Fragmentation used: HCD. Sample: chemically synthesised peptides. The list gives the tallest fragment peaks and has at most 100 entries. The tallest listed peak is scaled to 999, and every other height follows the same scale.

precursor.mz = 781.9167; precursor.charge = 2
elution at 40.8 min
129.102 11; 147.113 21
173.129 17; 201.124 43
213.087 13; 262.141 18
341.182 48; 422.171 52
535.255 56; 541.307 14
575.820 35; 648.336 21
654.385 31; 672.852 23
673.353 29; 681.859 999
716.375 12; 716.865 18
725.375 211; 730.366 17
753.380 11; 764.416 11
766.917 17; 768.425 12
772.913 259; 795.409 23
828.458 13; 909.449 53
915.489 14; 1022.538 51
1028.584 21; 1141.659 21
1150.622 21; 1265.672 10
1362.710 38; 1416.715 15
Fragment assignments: 147.113 = y1, 262.141 = y2, 422.171 = y3, 535.255 = y4, 648.336 = y5, 795.409 = y6, 909.449 = y7, 1022.538 = y8, 1150.622 = y9, 575.820 = y9++, 1265.672 = y10, 1362.710 = y11, 681.859 = y11++, 725.375 = y12++, 201.124 = b2, 541.307 = b5, 654.385 = b6, 768.425 = b7, 915.489 = b8, 1028.584 = b9, 1141.659 = b10, 1416.715 = b12, 129.102 = y1-H2O, 672.852 = y11-H2O++, 673.353 = y11-NH3++, 716.375 = y12-H2O++, 716.865 = y12-NH3++, 173.129 = a2, 772.913 = precursor-H2O++, 213.087 = int PD, 341.182 = int PDK
Suggested sequence: ISPDKLNFILC[Carbamidomethyl]DK (confidence 0.99)
Elemental formula: C70H115N17O21S | Precursor mass error: +0.9 ppm | Observed mass: 1561.819 Da